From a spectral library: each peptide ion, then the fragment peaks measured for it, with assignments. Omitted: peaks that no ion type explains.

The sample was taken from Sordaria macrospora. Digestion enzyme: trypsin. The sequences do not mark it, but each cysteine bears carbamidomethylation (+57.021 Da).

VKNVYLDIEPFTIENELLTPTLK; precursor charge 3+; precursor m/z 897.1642
187.1442 : 7 = int TI-CO,
215.1385 : 7 = int TI,
217.1336 : 12 = int PF-CO,
226.0823 : 4 = int EN-H2O,
228.1704 : 5 = b2,
243.1315 : 6 = int IE,
244.0928 : 7 = int EN,
245.1284 : 10 = int PF,
260.1965 : 8 = y2,
328.1653 : 22 = int PFT-H2O,
342.2123 : 7 = b3,
346.1760 : 13 = int PFT,
357.1758 : 6 = int IEN,
361.2438 : 6 = y3,
377.1821 : 5 = int NVY,
392.1819 : 9 = int YLD,
440.2874 : 11 = y4-H2O,
441.2812 : 7 = b4,
458.2968 : 100 = y4,
505.2733 : 5 = int KNVY,
541.3330 : 5 = y5-H2O,
559.3450 : 58 = y5,
588.3036 : 9 = int PFTIE,
604.3469 : 7 = b5,
672.4291 : 44 = y6,
717.4335 : 18 = b6,
785.5135 : 44 = y7,
832.4559 : 21 = b7,
914.5534 : 18 = y8,
944.4768 : 7 = b16-NH3^2+,
945.5389 : 16 = b8,
1011.5629 : 5 = y9-NH3,
1028.5934 : 52 = y9,
1074.5828 : 47 = b9,
1139.6296 : 7 = y10-H2O,
1140.6125 : 21 = y10-NH3,
1157.6406 : 63 = y10,
1270.7344 : 13 = y11,
1371.7780 : 8 = y12,
1401.7332 : 7 = b12-H2O,
1419.7399 : 13 = b12,
1904.9456 : 8 = b16
Confidence: 99%

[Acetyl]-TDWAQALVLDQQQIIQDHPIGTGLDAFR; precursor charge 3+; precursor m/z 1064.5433
241.0809 : 3 = b2-H2O,
271.1396 : 3 = int AQA,
274.1183 : 4 = int DW-CO,
302.1124 : 7 = int DW,
313.1875 : 4 = int QAL,
386.1826 : 4 = int WAQ,
393.2240 : 28 = y3,
417.1761 : 23 = a3,
427.1604 : 4 = b3-H2O,
445.1711 : 46 = b3,
500.2108 : 5 = int DQQQ,
516.2081 : 67 = b4,
644.2665 : 19 = b5,
678.3592 : 8 = y6,
697.2847 : 4 = b6-H2O,
698.2765 : 3 = b6-NH3,
715.3021 : 100 = b6,
779.4114 : 5 = y7,
828.3896 : 23 = b7,
836.4260 : 26 = y8,
927.4586 : 8 = b8,
949.5114 : 4 = y9,
1046.5613 : 79 = y10,
1133.0913 : 23 = y20^2+,
1174.1127 : 4 = y21-NH3^2+,
1183.6156 : 57 = y11,
1239.1763 : 8 = y22^2+,
1298.6489 : 17 = y12,
1338.6960 : 4 = y24^2+,
1408.6804 : 3 = y13-H2O,
1409.6675 : 6 = y13-NH3,
1426.7041 : 28 = y13,
1539.7860 : 44 = y14,
1763.9069 : 5 = y16-NH3,
1780.9045 : 9 = y16,
1908.9756 : 7 = y17,
2019.0249 : 24 = y18-H2O,
2037.0471 : 20 = y18,
2152.0732 : 55 = y19,
2364.2368 : 60 = y21,
2459.2769 : 6 = y22-H2O,
2531.2969 : 5 = y23-NH3,
2548.3350 : 37 = y23,
2659.3699 : 14 = y24-NH3
Confidence: 99%

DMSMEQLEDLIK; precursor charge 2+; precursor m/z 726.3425
104.0512 : 12 = immonium M,
129.1025 : 3 = y1-H2O,
130.0862 : 12 = y1-NH3,
147.1130 : 19 = y1,
219.0797 : 100 = a2,
233.0974 : 2 = int ME-CO,
240.0975 : 6 = int EQ-H2O,
245.0780 : 2 = int ED,
247.0742 : 46 = b2,
258.1092 : 6 = int EQ,
260.1973 : 14 = y2,
261.0916 : 7 = int ME,
306.1111 : 4 = a3,
316.0952 : 44 = b3-H2O,
330.1113 : 2 = int SME-H2O,
334.1060 : 39 = b3,
348.1228 : 8 = int SME,
358.1623 : 11 = int LED,
371.1380 : 3 = int MEQ-H2O,
373.2819 : 9 = y3,
389.1500 : 7 = int MEQ,
447.1382 : 7 = b4-H2O,
471.2454 : 7 = int LEDL,
476.1792 : 3 = int SMEQ,
486.2194 : 3 = int QLED,
488.3079 : 22 = y4,
594.1873 : 5 = b5,
617.3506 : 28 = y5,
730.4320 : 36 = y6,
840.4759 : 6 = y7-H2O,
841.4648 : 21 = y7-NH3,
858.4879 : 36 = y7,
969.5217 : 12 = y8-H2O,
987.5376 : 64 = y8,
1118.5764 : 34 = y9,
1187.6058 : 2 = y10-H2O,
1205.6069 : 54 = y10
Confidence: 99%